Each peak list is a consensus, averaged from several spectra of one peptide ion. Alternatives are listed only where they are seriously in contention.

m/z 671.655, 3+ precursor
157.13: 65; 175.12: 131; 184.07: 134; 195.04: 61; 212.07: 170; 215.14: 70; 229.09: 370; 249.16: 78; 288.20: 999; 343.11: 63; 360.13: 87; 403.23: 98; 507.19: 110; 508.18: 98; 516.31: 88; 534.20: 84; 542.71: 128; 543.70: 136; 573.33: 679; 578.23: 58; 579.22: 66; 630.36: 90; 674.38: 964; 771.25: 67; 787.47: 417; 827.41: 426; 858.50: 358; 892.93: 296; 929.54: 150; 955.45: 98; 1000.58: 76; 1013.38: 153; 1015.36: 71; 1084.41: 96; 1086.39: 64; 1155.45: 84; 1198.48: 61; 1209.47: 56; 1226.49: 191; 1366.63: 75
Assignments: 175.12 = y1, 288.20 = y2, 403.23 = y3, 516.31 = y4, 573.33 = y5, 674.38 = y6, 787.47 = y7, 858.50 = y8, 929.54 = y9, 1000.58 = y10, 827.41 = y16(2+), 892.93 = y17(2+), 229.09 = b2, 360.13 = b3, 1013.38 = b9, 1084.41 = b10, 1155.45 = b11, 1226.49 = b12, 212.07 = b2-17, 343.11 = b3-17, 1209.47 = b12-17, 1198.48 = a12, 215.14 = internal LT
Plausible peptides:
#1 NNMGNSMLEAAALTGLDLR plus a sodium ion in place of a proton (+21.982 Da), site not determined (very strong, 99%)

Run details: The sample is from Escherichia coli. Fragmentation used: HCD.